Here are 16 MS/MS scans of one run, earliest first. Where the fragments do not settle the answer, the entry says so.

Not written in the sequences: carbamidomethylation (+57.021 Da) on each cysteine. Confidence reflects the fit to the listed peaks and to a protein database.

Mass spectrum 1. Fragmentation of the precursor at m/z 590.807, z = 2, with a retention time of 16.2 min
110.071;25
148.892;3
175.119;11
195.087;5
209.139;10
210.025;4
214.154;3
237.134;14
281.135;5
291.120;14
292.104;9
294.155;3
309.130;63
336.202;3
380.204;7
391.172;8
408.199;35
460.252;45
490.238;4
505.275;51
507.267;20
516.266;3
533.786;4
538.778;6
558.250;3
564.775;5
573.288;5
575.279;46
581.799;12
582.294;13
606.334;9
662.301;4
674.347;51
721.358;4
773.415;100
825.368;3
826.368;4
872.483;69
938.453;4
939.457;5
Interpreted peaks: none made
ID: not identified
Some peaks fit a peptide that may have been co-isolated: NGHVVVNGVER [z=2] - y1 175.119, b3 309.130, b4 408.199, y4 460.252, b5 507.267, b6 606.334

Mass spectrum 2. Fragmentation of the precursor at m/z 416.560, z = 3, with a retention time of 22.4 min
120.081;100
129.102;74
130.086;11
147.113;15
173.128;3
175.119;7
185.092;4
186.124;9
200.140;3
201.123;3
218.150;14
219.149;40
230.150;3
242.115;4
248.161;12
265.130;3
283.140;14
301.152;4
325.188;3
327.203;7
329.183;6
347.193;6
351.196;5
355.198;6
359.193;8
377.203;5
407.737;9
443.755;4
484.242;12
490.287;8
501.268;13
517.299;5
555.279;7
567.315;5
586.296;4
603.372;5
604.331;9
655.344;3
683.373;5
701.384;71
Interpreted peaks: none made
ID: not identified

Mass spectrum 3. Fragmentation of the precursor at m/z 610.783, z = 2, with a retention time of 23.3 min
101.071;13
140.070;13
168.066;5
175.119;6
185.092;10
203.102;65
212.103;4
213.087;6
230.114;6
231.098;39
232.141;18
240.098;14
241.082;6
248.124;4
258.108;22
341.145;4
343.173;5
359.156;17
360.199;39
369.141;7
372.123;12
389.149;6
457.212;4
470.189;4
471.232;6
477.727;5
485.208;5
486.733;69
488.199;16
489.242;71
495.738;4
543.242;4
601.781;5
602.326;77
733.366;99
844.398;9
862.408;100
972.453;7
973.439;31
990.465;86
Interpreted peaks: none made
ID: no confident match

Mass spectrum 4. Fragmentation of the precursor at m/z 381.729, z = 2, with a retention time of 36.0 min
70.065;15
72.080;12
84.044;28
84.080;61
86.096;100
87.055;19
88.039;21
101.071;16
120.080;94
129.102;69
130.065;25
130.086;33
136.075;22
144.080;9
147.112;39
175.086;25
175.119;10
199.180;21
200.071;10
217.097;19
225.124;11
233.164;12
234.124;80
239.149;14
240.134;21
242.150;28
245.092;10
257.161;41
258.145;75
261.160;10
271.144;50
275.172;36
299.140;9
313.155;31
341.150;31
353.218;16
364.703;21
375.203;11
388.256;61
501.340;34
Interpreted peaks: none made
ID: no confident match

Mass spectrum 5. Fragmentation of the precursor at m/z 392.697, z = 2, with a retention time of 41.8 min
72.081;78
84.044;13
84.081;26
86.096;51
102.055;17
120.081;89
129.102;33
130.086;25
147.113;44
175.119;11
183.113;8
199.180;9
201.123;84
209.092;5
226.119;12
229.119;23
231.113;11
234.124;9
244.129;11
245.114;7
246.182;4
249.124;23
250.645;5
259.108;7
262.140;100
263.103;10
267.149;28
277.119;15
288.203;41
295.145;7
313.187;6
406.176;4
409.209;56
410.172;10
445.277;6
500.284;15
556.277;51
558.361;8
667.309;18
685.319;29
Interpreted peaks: none made
ID: unassigned

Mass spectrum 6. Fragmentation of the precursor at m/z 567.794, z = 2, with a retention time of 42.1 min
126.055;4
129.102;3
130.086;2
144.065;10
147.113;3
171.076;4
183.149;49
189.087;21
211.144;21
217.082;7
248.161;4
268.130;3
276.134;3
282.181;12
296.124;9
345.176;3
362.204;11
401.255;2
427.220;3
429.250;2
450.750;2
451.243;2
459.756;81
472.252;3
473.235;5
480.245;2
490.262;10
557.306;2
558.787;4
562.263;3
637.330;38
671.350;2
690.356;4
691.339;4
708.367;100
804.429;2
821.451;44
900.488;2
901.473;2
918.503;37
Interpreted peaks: none made
ID: unidentified

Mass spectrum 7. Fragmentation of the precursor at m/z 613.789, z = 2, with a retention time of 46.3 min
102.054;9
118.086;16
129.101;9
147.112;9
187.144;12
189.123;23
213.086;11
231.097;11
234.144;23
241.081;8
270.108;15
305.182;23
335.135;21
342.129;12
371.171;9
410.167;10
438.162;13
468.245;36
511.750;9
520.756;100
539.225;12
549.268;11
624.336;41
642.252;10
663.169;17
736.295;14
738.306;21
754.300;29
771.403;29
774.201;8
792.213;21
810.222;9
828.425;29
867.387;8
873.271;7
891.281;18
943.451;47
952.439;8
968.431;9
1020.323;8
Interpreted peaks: none made
ID: unassigned

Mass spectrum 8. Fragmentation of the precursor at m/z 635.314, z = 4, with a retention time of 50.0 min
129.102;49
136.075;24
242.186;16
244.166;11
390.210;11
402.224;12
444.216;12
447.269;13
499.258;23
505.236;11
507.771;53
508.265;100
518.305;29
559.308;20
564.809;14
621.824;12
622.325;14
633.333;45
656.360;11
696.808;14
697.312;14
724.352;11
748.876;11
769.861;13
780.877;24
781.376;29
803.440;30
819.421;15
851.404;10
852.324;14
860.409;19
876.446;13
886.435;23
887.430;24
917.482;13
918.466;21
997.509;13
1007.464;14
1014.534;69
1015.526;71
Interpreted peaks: none made
ID: no confident match
Some peaks fit a peptide that may have been co-isolated: IKTDTPYGTGGGM(ox)DLPNGLDASGRK [z=4] - b2 242.186, y4 447.269, y5 518.305, b5 559.308, y6 633.333, b6 656.360, y8 803.440, b7 819.421, b8 876.446, y9 917.482, y10 1014.534

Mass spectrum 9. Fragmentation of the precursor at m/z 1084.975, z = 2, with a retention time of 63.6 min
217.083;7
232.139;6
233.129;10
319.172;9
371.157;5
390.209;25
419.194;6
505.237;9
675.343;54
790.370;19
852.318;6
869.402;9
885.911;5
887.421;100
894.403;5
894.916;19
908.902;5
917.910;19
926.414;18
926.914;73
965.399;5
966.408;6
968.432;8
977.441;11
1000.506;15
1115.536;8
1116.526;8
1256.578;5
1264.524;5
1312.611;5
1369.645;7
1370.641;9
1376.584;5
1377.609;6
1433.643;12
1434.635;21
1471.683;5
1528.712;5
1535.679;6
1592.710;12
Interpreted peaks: none made
ID: no confident match

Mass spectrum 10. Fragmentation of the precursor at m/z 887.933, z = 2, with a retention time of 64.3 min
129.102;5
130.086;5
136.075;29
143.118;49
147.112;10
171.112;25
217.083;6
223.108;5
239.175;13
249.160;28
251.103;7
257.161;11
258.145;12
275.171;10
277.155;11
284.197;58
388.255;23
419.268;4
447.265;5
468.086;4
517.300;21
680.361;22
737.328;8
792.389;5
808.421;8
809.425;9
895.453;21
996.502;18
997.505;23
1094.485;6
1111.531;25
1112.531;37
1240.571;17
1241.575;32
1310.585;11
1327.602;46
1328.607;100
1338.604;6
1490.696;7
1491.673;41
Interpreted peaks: none made
ID: none found

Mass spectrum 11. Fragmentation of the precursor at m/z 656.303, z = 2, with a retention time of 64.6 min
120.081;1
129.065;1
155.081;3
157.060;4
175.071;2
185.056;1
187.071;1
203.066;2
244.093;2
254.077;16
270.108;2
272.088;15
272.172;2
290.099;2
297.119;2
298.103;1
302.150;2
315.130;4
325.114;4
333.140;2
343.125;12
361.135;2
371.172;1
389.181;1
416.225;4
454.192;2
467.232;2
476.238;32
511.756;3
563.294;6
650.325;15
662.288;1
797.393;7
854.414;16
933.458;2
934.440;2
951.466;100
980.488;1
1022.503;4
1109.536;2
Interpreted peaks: none made
ID: no reliable match

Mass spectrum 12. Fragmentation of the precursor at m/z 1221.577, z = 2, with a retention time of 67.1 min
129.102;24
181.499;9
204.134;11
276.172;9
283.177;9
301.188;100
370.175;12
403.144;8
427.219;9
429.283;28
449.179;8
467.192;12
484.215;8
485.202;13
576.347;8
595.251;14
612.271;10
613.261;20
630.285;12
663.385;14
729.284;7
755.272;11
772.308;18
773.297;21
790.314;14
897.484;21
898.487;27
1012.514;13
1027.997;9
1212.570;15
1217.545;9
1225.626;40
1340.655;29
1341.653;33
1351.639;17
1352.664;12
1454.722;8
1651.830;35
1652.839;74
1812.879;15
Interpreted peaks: none made
ID: unknown

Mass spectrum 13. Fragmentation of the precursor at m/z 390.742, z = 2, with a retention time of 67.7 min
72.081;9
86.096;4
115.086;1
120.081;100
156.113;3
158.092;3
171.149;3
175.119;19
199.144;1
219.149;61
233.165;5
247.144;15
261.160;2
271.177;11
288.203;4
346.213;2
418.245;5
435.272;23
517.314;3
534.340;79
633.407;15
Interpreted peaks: none made
ID: no confident match

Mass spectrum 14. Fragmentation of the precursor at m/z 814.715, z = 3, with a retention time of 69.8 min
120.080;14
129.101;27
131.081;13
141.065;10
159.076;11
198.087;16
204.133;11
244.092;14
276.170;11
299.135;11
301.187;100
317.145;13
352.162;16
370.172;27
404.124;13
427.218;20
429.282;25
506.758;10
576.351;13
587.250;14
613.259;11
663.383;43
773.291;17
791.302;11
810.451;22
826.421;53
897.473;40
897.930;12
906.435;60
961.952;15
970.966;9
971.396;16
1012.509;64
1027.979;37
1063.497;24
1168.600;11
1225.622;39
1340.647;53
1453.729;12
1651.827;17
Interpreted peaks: none made
ID: unidentified
Some peaks fit a peptide that may have been co-isolated: GTGTANQCPTIDGGVDSFSFKPGK [z=3] - b2 159.076, y2 204.133, y3 301.187, b4 317.145, y4 429.282, y5 576.351, y6 663.383, y7 810.451, y9 1012.509, y11 1168.600, y12 1225.622, y13 1340.647, y14 1453.729, y16 1651.827

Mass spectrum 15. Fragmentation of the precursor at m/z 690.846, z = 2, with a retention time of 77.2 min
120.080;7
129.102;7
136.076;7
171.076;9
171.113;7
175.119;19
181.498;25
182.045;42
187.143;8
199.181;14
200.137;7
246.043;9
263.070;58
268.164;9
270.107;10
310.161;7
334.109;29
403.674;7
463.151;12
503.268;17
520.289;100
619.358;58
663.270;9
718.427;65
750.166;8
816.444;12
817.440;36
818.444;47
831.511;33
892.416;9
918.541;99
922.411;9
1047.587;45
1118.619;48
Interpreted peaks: none made
ID: no confident match

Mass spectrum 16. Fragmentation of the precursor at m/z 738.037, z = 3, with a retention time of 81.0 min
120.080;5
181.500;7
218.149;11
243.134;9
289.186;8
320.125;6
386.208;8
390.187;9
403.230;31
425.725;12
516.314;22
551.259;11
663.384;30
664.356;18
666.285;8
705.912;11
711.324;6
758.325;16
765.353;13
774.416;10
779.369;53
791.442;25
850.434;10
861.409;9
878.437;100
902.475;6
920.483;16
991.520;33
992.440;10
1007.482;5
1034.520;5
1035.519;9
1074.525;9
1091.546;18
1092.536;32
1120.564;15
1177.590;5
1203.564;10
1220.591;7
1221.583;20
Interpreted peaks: none made
ID: unidentified
Some peaks fit a peptide that may have been co-isolated: LGEHNIDVLEGNEQFINAAK [z=3] - y2 218.149, y3 289.186, y4 403.230, y5 516.314, b5 551.259, y6 663.384, b7 779.369, y7 791.442, b8 878.437, y8 920.483, b9 991.520, y9 1034.520, y10 1091.546, b10 1120.564, b11 1177.590, y11 1220.591

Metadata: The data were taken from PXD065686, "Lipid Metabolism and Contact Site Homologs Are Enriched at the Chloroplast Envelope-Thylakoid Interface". Sample species: Lathyrus oleraceus. The sample: material: chloroplast membrane fraction; extract: sucrose gradient membrane fraction, in-gel tryptic digest. The peptides result from digestion with trypsin. Acquisition instrument: Orbitrap Eclipse.